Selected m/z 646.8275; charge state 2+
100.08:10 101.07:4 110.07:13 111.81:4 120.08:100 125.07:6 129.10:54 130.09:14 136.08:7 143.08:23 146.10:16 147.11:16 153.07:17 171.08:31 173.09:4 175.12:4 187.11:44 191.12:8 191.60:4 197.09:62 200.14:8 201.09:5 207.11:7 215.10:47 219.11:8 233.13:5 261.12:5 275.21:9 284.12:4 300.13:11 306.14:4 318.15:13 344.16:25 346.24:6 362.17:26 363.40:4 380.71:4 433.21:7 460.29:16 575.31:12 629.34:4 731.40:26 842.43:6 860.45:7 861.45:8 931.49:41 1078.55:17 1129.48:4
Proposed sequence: (+26.02)-TSFAEGVDNAKK [90%]
Monoisotopic mass: 1291.6408 Da
Precursor mass error: -0.3 ppm
Explained intensity: 76%
Protein match: Phasin (phaP1, Q0KBV4)
Position in protein: 43-54
Precursor neutral mass: 1291.640 Da
Fragment matches: 147.11 is y1 +K, 275.21 is y2 +K, 346.24 is y3 +A, 460.29 is y4 +N, 575.31 is y5 +D, 731.40 is y7 +GV, 860.45 is y8 +E, 931.49 is y9 +A, 1078.55 is y10 +F, 215.10 is b2 +(+26.02)-TS, 362.17 is b3 +F, 433.21 is b4 +A, 129.10 is y1-H2O, 130.09 is y1-NH3, 842.43 is y8-H2O, 197.09 is b2-H2O, 344.16 is b3-H2O, 100.08 is a1, 187.11 is a2, 173.09 is internal AE-CO, 191.12 is internal FA-CO, 200.14 is internal AK, 201.09 is internal AE, 219.11 is internal FA, 306.14 is internal SFA, 120.08 is F immonium, 861.45 is y8 iso1

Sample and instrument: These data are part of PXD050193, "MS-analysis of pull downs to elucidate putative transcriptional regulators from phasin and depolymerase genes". Biological source: Cupriavidus necator H16. Sample conditions: strain: Re2058/pCB113 (derived from H16); material: promoter pull-down eluate from crude protein extract; medium: mineral salts medium with canola oil and urea; treatment: promoter DNA pull-down. The protease used was trypsin. Recorded on Q Exactive HF. Charge deconvolution was applied to those fragments whose charge was readable.